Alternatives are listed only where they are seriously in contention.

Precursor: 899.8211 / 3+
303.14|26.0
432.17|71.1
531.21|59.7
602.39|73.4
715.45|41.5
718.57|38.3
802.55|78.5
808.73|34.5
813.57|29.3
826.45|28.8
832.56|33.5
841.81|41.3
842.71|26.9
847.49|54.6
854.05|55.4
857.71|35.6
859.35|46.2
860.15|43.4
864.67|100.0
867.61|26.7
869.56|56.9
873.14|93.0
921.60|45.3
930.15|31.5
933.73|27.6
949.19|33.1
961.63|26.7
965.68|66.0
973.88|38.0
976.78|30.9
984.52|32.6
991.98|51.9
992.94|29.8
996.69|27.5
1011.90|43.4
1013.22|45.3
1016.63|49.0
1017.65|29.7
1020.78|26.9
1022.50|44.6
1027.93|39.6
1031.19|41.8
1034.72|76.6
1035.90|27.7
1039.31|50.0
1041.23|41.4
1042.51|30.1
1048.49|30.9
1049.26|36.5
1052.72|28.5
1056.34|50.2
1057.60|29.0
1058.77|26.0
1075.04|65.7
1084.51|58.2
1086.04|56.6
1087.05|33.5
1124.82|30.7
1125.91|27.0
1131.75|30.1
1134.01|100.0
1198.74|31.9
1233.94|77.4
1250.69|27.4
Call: TAVKPTPIILTDQGMDLTSLAVE(cam)AR
Certainty: likely, 65%
Other possibilities: n/a
Neutral mass: 2696.441 Da
Peak labels: 432.17 = y3 +E(cam)AR, 531.21 = y4 +V, 602.39 = y5 +A, 715.45 = y6 +L, 802.55 = y7 +S, 1016.63 = y9 +LT, 1131.75 = y10 +D, 832.56 = y15++, 921.60 = b9, 1034.72 = b10 +L, 1250.69 = b12 +TD, 718.57 = b14++ +QG, 841.81 = b16++ +MD, 991.98 = b19++ +LTS, 1048.49 = b20++ +L, 1134.01 = b22++ +AV, 1035.90 = b10 13C

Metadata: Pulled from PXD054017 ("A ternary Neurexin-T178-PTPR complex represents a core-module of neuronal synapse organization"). Organisms in this study: Mus musculus and Rattus norvegicus. The digesting enzyme was trypsin. Fragment m/z values are accurate only to about 0.5.